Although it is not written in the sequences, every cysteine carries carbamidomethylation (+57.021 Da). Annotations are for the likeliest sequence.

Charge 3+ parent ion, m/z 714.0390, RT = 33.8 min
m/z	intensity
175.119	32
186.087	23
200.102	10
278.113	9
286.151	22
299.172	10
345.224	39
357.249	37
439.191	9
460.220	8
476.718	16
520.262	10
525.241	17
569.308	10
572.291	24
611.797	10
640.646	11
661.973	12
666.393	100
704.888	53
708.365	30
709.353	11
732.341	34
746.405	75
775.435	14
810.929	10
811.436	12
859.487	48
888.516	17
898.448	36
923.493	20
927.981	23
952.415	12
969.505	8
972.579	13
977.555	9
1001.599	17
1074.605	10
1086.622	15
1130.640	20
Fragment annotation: 704.888 (y13²⁺); 345.224 (y3); 898.448 (b16²⁺); 732.341 (b6); 175.119 (y1); 708.365 (p-NH3³⁺); 927.981 (y17²⁺); 286.151 (b2); 525.241 (b9²⁺); 476.718 (b8²⁺); 811.436 (y15²⁺+i); 810.929 (y15²⁺); 1074.605 (y10-NH3); 520.262 (b4); 977.555 (y9-NH3)
Assignment: [+42.0106]-SRPHPDYGPPPPLRADGLR (90%)
Precursor error: -1.0 ppm
Cleavages seen: 7 of 18
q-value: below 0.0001
Protein match: Ribonuclease J (rnj, Q0RDU7)
Taxon: Frankia alni
Observed mass: 2139.095 Da
Residues the ladder does not order: S1-R2, P3-H4, P5-D6, Y7-G8, P10-D16, G17-L18
Probably co-isolated: ANIELLNETGVKK [z=2] - 186.087 (b2); 299.172 (b3); 775.435 (y7); 888.516 (y8); 1001.599 (y9); 1130.640 (y10)

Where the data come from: Material from Frankia alni ACN14a was analysed. Sample conditions: strain: ACN14a. Proteins were proteolysed with trypsin. The measurements were made on Q Exactive.